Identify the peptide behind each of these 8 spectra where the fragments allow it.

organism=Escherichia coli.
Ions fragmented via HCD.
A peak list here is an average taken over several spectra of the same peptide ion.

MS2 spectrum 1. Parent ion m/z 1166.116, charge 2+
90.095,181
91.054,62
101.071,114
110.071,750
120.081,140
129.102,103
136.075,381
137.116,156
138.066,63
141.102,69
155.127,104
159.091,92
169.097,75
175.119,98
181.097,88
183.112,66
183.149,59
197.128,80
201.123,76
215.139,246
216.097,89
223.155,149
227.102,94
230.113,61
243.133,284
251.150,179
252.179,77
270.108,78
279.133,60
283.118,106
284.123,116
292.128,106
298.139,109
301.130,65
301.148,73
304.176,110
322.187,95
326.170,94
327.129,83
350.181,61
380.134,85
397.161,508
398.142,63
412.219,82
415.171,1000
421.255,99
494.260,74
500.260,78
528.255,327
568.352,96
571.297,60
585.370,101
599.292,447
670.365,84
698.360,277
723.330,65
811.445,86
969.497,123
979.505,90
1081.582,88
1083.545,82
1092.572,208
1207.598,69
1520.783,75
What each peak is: 101.071 -> imm. Q | 110.071 -> imm. H | 136.075 -> imm. Y | 137.116 -> y1-H2O | 155.127 -> y1 | 223.155 -> internal HI-CO | 227.102 -> internal PE | 230.113 -> internal TQ | 251.150 -> internal HI | 270.108 -> internal PGD | 284.123 -> internal GPE | 301.130 -> internal YH | 301.148 -> internal TQA | 322.187 -> internal HIA | 326.170 -> internal PEV | 327.129 -> internal PGDG | 397.161 -> b3-H2O | 398.142 -> b3-NH3 | 415.171 -> b3 | 421.255 -> internal HIAV | 500.260 -> a4 | 528.255 -> b4 | 568.352 -> y5 | 571.297 -> a5 | 599.292 -> b5 | 670.365 -> a6 | 698.360 -> b6 | 811.445 -> b7 | 1081.582 -> y10 | 1520.783 -> y15
Best match: NYHIAVLPGDGIGPEVMTQALK(+8.01) - good

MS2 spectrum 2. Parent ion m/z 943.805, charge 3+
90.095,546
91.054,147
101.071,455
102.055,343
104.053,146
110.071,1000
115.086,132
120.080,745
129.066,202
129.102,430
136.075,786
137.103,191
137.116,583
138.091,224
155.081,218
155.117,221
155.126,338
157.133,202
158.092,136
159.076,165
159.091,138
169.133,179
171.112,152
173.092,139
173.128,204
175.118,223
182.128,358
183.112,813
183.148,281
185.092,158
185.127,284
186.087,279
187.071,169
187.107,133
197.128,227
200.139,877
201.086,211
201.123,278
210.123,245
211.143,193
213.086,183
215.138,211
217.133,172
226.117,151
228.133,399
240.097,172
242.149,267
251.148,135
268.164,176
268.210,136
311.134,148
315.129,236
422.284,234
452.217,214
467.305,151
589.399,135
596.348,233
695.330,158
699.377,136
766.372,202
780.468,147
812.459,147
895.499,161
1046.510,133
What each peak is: 101.071 -> a1 | 102.055 -> imm. E | 110.071 -> imm. H | 137.116 -> y1-H2O | 155.126 -> y1 | 200.139 -> a2 | 210.123 -> b2-H2O | 228.133 -> b2 | 268.210 -> y2 | 452.217 -> b9-H2O^2 | 467.305 -> y4 | 596.348 -> y5 | 695.330 -> b7-H2O | 766.372 -> b8-H2O | 780.468 -> y7 | 895.499 -> y8
Best match: QVIDDAAAHLSEVAQGDDVDAIEQAIK(+8.01) - good

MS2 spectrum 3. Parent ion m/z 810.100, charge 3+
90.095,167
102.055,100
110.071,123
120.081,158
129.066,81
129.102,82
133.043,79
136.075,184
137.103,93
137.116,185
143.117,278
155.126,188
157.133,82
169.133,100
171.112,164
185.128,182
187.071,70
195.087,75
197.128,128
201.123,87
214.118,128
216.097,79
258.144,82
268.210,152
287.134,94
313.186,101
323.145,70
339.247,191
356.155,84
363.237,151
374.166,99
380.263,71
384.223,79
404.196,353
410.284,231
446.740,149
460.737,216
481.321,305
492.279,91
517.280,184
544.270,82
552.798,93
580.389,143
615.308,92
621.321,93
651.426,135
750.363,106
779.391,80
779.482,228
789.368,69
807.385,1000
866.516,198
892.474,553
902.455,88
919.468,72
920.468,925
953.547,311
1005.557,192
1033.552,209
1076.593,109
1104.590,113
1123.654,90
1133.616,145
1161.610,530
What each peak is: 102.055 -> imm. E | 129.102 -> y1-H2O | 258.144 -> b3^2 | 920.468 -> b17-NH3^2
Best match: R(+57.02)LM(+57.02)E(+57.02)EEGILAGISSGAAVAAALK - speculative; else R(+57.02)LM(+57.02)EE(+57.02)EGILAGISSGAAVAAALK - speculative; else R(+57.02)LM(+57.02)EEE(+57.02)GILAGISSGAAVAAALK - speculative; else (+57.02)-R(+57.02)LM(+57.02)EEEGILAGISSGAAVAAALK - speculative

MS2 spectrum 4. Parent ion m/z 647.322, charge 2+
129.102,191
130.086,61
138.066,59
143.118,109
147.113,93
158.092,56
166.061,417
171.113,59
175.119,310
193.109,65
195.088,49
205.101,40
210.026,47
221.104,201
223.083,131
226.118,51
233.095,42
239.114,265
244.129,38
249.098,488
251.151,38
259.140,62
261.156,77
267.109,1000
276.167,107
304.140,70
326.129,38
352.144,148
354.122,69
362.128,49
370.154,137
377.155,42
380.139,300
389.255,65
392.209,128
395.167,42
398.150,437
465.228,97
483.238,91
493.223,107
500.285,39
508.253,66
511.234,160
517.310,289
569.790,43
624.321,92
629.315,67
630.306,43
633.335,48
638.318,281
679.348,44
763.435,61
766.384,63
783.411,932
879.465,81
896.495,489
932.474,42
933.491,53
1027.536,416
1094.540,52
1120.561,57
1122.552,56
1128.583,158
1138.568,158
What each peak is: 138.066 -> a1 | 158.092 -> y1-NH3 | 166.061 -> b1 | 175.119 -> y1 | 205.101 -> internal TM-CO | 233.095 -> internal TM | 239.114 -> a2 | 249.098 -> b2-H2O | 251.151 -> internal IH | 259.140 -> y2-NH3 | 267.109 -> b2 | 276.167 -> y2 | 370.154 -> a3 | 377.155 -> internal HEQ-H2O | 380.139 -> b3-H2O | 389.255 -> y3 | 392.209 -> y6^2 | 395.167 -> internal HEQ | 398.150 -> b3 | 483.238 -> a4 | 493.223 -> b4-H2O | 500.285 -> y4-NH3 | 508.253 -> internal IHEQ | 511.234 -> b4 | 517.310 -> y4 | 638.318 -> precursor-H2O^2 | 766.384 -> y6-NH3 | 783.411 -> y6 | 879.465 -> y7-NH3 | 896.495 -> y7 | 1027.536 -> y8 | 1128.583 -> y9
Best match: (+27.99)-HTMIHEQITR - firm

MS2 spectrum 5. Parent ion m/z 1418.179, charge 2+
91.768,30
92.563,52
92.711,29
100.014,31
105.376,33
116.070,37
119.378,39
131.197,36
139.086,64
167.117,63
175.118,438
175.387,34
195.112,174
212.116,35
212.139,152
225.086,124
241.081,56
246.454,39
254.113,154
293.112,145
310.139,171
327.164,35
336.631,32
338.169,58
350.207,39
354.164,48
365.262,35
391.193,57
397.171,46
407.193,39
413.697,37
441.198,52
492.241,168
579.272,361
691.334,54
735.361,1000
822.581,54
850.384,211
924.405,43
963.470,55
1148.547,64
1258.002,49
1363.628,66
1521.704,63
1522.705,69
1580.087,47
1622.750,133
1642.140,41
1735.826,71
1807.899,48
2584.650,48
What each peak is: 175.118 -> y1 | 391.193 -> y3 | 492.241 -> y4 | 579.272 -> y5 | 735.361 -> y7 | 850.384 -> y8 | 963.470 -> y9 | 1148.547 -> y12 | 1363.628 -> y14 | 1521.704 -> y16 | 1522.705 -> y16+i | 1622.750 -> y17 | 1735.826 -> y18
Best match: M(+15.99)K(+8.01)DLSSNTQALTGTNTGGAIDGVSTTDR - good

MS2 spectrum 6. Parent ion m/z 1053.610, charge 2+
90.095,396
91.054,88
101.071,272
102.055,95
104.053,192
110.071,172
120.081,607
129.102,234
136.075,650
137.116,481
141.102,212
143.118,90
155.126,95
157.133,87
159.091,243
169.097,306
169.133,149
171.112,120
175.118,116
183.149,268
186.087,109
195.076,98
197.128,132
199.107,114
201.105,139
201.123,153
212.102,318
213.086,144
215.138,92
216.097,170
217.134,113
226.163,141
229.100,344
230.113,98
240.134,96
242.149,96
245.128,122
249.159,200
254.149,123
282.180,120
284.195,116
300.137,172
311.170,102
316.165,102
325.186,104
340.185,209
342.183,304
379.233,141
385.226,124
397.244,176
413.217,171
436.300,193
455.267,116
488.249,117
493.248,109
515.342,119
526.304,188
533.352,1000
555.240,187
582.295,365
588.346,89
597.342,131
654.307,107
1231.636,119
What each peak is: 102.055 -> imm. E | 104.053 -> imm. M | 137.116 -> y1-H2O | 141.102 -> a2 | 155.126 -> y1 | 169.097 -> b2 | 226.163 -> y2 | 282.180 -> internal PLA | 300.137 -> b3 | 340.185 -> internal PEI | 342.183 -> internal PMI | 379.233 -> internal PPLA | 385.226 -> a4 | 413.217 -> b4 | 436.300 -> y4 | 455.267 -> internal PMIL | 526.304 -> b5 | 533.352 -> y5 | 597.342 -> b6
Best match: APMILALANPEPEILPPLAK(+8.01) - good

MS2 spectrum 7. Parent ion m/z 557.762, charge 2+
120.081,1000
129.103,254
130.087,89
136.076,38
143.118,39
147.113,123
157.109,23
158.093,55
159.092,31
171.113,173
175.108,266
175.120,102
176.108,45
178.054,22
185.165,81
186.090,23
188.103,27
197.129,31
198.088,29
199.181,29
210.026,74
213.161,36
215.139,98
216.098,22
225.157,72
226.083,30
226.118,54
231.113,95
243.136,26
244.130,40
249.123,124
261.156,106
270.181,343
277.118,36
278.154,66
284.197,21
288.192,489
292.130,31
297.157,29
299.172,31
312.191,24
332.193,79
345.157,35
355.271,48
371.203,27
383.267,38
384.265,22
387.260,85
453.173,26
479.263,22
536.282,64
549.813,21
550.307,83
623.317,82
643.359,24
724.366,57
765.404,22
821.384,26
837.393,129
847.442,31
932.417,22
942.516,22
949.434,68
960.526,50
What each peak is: 120.081 -> imm. F | 129.103 -> y1-H2O | 130.087 -> y1-NH3 | 147.113 -> y1 | 244.130 -> y2-NH3 | 249.123 -> a2 | 261.156 -> y2 | 277.118 -> b2 | 292.130 -> internal SGF | 332.193 -> y3 | 479.263 -> y4 | 536.282 -> y5 | 623.317 -> y6 | 724.366 -> y7 | 821.384 -> y8-NH3
Best match: (+27.99)-FTNTSGFANK - fair; else FTNT(+27.99)SGFANK - speculative; else FT(+27.99)NTSGFANK - speculative

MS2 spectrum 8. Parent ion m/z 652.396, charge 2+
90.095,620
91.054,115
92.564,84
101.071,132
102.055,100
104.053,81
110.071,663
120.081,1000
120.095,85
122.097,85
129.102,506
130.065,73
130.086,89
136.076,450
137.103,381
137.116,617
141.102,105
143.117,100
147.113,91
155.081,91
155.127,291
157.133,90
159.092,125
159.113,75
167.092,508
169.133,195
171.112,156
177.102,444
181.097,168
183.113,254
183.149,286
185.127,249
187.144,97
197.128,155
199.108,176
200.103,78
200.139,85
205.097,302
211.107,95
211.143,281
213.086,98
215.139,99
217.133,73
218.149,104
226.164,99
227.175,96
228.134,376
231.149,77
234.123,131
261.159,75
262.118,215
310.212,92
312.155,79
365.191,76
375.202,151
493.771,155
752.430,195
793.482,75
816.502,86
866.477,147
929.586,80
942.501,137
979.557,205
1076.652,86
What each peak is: 120.081 -> imm. F | 137.116 -> y1-H2O | 155.127 -> y1 | 200.139 -> a2 | 211.107 -> b2-NH3 | 226.164 -> y2 | 228.134 -> b2 | 312.155 -> internal PDV | 375.202 -> b3 | 816.502 -> y7 | 929.586 -> y8 | 979.557 -> b8 | 1076.652 -> y9
Best match: INFLLR(+10.01)PDVAK(+8.01) - firm